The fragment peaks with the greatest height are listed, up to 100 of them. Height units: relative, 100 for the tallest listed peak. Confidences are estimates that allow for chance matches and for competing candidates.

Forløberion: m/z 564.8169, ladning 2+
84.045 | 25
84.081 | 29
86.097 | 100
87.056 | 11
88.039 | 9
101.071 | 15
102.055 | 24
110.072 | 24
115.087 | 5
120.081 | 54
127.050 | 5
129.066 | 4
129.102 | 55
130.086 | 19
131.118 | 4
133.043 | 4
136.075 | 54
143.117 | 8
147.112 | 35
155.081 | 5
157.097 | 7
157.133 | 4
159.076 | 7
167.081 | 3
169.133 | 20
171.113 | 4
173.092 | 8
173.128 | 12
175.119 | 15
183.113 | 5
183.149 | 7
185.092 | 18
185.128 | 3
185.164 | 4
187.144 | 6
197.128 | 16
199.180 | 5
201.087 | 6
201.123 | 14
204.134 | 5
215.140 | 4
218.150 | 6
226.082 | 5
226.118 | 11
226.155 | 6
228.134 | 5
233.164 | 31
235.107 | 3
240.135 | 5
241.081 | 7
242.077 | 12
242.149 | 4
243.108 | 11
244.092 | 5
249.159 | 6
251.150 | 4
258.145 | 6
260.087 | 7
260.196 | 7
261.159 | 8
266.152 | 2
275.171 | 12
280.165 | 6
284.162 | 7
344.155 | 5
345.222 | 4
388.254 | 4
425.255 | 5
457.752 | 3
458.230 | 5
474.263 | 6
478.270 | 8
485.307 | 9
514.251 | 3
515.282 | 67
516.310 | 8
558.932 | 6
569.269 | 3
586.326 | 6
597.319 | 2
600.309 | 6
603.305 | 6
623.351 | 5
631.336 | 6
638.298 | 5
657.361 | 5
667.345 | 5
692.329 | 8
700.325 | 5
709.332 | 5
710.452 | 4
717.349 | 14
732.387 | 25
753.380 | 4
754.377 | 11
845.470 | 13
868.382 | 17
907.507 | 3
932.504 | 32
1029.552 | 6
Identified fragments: 147.112: y1 +K, 275.171: y2 +Q, 388.254: y3 +I, 516.310: y4 +Q, 631.336: y5 +D, 732.387: y6 +T, 845.470: y7 +I, 932.504: y8 +S, 1029.552: y9 +P, 515.282: y9^2, 197.128: b2 +VP, 284.162: b3 +S, 129.102: y1-H2O, 130.086: y1-NH3, 258.145: y2-NH3, 457.752: y8-H2O^2, 266.152: b3-H2O, 169.133: a2, 514.251: internal PSITD, 84.045: immonium Q-NH3, 84.081: immonium K-NH3, 86.097: immonium L/I, 88.039: immonium D, 101.071: immonium Q
Possible peptides:
  VPSITDQIQK: confident
Modifications: none; Elemental formula: C49H85N13O17; Bond coverage: 9 of 9; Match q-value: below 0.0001; Organism: Nasonia vitripennis; Neutral mass: 1127.619 Da; Order not shown by the fragments: none

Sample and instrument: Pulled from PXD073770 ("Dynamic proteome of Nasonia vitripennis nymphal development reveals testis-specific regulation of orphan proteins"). Sample origin: Nasonia vitripennis. The protease used was trypsin. MS instrument: Q Exactive HF.